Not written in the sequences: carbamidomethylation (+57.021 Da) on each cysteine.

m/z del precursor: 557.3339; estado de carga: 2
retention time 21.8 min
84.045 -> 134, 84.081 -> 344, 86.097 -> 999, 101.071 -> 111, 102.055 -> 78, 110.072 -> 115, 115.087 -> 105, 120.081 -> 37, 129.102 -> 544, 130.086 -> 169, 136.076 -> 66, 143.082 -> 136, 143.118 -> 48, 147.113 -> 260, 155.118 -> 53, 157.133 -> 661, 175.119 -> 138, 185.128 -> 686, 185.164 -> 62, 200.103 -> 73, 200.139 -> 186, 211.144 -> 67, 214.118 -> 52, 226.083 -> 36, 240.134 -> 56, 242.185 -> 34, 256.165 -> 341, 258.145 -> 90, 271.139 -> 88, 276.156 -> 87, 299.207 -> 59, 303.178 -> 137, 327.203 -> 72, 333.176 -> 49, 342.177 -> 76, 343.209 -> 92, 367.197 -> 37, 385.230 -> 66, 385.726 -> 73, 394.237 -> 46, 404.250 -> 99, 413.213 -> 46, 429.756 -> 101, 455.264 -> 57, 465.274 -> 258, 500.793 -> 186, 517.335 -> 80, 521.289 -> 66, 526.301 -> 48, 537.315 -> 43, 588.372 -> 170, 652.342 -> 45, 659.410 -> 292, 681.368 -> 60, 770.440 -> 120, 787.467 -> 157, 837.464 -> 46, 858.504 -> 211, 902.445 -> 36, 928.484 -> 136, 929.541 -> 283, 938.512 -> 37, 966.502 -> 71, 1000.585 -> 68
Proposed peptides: {"LAAAQAALKEK": "firm, 99%"}
Mods: none | Chemical formula: C49H88N14O15 | Monoisotopic mass: 1112.6554 Da | Matched intensity: 81% | Backbone bonds with an ion: 10 of 10 | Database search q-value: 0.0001 | Observed mass: 1112.653 Da
Peak assignments:
immonium L/I: 86.097
b2: 185.128
a2: 157.133
y1-H2O: 129.102
immonium K-NH3: 84.081
b3: 256.165
y6: 659.410
y9: 929.541
y1: 147.113
y9++: 465.274
y8: 858.504
y10++: 500.793
y5: 588.372
y1-NH3: 130.086
y7: 787.467
int AA: 143.082
immonium E-H2O: 84.045
y7-NH3: 770.440
immonium Q: 101.071
int AA-CO: 115.087
y8++: 429.756
y3: 404.250
y2-H2O: 258.145
int AAQ: 271.139
y2: 276.156
y4: 517.335
immonium E: 102.055
int AAAQ: 342.177
int AQ: 200.103
y7-NH3++: 385.726
b4: 327.203
y10: 1000.585
y7-H2O++: 385.230
a4: 299.207
b5: 455.264
int AAA: 214.118
b6: 526.301
y7++: 394.237
int LK: 242.185

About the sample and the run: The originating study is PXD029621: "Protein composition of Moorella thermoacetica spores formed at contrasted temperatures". Species of origin: Moorella thermoacetica ATCC 39073. Conditions of this sample: strain: ATCC 39073; material: spores; treatment: sporulation at 55 °C; medium: meat liver agar; extract: total spore protein extract. The proteins were cleaved with trypsin. Acquisition: HCD on Exactive Plus.